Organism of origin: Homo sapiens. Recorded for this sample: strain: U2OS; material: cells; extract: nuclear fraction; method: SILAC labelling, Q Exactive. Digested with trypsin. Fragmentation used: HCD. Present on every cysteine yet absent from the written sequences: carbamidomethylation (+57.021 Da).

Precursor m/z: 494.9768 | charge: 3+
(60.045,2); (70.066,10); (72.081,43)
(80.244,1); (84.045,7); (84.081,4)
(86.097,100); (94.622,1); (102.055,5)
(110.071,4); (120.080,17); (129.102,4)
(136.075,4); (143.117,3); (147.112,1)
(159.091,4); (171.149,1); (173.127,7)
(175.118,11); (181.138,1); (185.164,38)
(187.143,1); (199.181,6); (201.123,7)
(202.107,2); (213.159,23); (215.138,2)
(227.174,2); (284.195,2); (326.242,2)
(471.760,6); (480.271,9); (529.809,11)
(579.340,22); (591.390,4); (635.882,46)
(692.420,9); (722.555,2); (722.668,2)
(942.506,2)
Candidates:
* VLIVVPFREAALR 0.99
Modified residues: none | Monoisotopic mass: 1481.9082 Da | Precursor mass error: +0.2 ppm | Share of listed intensity explained: 86% | Cleavages seen: 6 of 12 | Species: Homo sapiens
Identified fragments: 86.097 = imm. L/I; 635.882 = y11++; 72.081 = imm. V; 185.164 = a2; 213.159 = b2; 579.340 = y10++; 120.080 = imm. F; 529.809 = y9++; 175.118 = y1; 70.066 = imm. P; 480.271 = y8++; 692.420 = y12++; 84.045 = imm. E-H2O; 199.181 = internal LI-CO; 471.760 = y8-NH3++; 102.055 = imm. E; 942.506 = y8-NH3; 326.242 = b3; 227.174 = internal LI